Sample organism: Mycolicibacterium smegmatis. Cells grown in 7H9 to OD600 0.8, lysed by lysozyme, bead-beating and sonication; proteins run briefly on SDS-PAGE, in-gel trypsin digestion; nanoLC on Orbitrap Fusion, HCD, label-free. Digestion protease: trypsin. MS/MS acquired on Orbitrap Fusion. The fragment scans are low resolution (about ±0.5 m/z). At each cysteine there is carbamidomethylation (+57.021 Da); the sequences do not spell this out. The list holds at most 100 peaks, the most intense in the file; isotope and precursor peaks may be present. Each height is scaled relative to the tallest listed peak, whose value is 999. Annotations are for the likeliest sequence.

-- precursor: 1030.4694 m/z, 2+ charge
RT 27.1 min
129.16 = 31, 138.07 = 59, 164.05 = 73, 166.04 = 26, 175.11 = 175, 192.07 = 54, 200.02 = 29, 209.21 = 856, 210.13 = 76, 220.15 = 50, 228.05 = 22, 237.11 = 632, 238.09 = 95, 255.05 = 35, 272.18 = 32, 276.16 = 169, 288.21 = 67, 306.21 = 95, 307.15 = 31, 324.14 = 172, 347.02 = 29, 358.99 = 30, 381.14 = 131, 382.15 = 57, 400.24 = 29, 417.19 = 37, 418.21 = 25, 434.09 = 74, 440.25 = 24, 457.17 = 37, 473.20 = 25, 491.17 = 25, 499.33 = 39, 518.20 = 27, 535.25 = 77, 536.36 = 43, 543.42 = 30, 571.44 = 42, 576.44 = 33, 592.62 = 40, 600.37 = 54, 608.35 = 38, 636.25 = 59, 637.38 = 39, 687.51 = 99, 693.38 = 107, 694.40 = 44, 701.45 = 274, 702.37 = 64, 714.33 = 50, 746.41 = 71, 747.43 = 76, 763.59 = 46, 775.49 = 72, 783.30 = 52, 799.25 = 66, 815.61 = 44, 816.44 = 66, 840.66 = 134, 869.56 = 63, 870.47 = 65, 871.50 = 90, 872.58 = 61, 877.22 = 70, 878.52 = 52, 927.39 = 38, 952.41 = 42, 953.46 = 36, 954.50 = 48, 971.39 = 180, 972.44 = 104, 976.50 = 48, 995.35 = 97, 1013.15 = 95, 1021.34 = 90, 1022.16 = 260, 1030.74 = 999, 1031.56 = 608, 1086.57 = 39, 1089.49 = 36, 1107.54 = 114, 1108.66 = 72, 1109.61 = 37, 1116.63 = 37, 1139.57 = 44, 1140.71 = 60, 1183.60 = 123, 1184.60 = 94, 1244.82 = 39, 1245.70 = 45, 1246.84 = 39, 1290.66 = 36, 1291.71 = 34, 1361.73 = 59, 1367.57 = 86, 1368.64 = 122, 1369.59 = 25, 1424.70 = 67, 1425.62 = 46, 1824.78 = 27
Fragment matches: 175.11: y1 +R, 347.02: y3 +GD, 434.09: y4 +S, 799.25: y7 +TYT, 870.47: y8 +A, 971.39: y9 +T, 1086.57: y10 +D, 1183.60: y11 +P, 1367.57: y13 +PS, 1424.70: y14 +G, 840.66: y17++ +PGT, 237.11: b2 +HV, 324.14: b3 +S, 381.14: b4 +G, 636.25: b7 +PGT, 693.38: b8 +G, 1089.49: b12, 272.18: y2-H2O, 417.19: y4-NH3, 306.21: b3-H2O, 209.21: a2, 608.35: a7, 1021.34: parent-H2O++, 694.40: b8 isotope, 972.44: y9 isotope, 1184.60: y11 isotope, 1425.62: y14 isotope
Match: HVSGPGTGPSPDTATYTSGDR
Confidence in the match: 99%
Monoisotopic mass: 2058.9243 Da
Backbone bonds with an ion: 13 of 20
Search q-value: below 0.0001
Protein: Large-conductance mechanosensitive channel (mscL, I7G7T0)
Protein's organism: Mycolicibacterium smegmatis
Residues whose order the peaks leave open: H1-V2, P5-T7, P9-S10, T15-T17, G19-D20